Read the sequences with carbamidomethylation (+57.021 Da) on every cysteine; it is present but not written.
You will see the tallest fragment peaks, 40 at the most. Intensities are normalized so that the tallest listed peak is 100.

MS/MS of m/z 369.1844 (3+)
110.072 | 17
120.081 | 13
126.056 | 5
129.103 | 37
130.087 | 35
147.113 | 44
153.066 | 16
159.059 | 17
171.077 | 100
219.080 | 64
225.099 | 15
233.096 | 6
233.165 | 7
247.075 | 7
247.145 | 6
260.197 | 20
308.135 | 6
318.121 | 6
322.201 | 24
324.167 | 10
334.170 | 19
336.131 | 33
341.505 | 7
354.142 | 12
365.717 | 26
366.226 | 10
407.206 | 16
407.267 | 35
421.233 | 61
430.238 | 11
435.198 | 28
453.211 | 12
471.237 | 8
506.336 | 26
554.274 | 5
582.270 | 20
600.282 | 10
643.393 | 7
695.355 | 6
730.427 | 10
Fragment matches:
ion	m/z
y1 +K	147.113
y2 +L	260.197
y3 +F	407.267
y4 +V	506.336
y5 +H	643.393
y5^2	322.201
y6 +S	730.427
y6^2	365.717
y7^2 +E	430.238
b2 +DM	247.075
y1-18	129.103
y1-17	130.087
y7-18^2	421.233
a2	219.080
SH internal	225.099
VF internal	247.145
SHV internal	324.167
ESH-18 internal	336.131
ESH internal	354.142
ESHV internal	453.211
SHVF internal	471.237
imm H	110.072
imm F	120.081
Putative peptide: DMESHVFLK
Probability correct: 99%
Modified residues: none
Calculated mass: 1104.5274 Da
Mass error: +3.6 ppm
Protein: Mediator of RNA polymerase II transcription subunit 15 (MED15, Q96RN5)
Observed mass: 1104.531 Da

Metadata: Sampled organism(s): Homo sapiens. The digesting enzyme was trypsin. Precursors were fragmented using HCD.